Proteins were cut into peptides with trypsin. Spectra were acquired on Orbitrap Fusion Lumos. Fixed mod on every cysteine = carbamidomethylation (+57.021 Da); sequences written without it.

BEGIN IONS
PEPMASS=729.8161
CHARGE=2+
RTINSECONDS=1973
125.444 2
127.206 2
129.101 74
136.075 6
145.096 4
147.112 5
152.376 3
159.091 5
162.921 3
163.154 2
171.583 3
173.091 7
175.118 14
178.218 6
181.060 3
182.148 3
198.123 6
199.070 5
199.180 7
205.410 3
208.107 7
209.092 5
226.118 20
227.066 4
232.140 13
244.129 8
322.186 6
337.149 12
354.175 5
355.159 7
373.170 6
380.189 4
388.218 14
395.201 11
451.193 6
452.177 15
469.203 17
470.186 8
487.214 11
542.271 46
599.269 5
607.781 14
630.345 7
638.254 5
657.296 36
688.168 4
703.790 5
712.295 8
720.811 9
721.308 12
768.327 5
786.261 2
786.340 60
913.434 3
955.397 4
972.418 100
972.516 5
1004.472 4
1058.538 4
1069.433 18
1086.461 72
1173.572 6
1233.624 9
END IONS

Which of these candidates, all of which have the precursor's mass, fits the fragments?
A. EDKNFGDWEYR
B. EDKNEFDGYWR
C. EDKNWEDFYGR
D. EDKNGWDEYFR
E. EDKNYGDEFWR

EDKNWEDFYGR, listed as C.

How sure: 99%
Assignments: 136.075 -> imm Y | 159.091 -> imm W | 175.118 -> y1 | 227.066 -> b2-H2O | 232.140 -> y2 | 244.129 -> internal-DK | 337.149 -> b5++ | 355.159 -> b3-H2O | 373.170 -> b3 | 395.201 -> y3 | 469.203 -> b4-H2O | 470.186 -> b4-NH3 | 487.214 -> b4 | 542.271 -> y4 | 599.269 -> y9-NH3++ | 607.781 -> y9++ | 657.296 -> y5 | 720.811 -> prec-H2O++ | 721.308 -> prec-NH3++ | 768.327 -> y6-H2O | 786.340 -> y6 | 955.397 -> y7-NH3 | 972.418 -> y7 | 1069.433 -> y8-NH3 | 1086.461 -> y8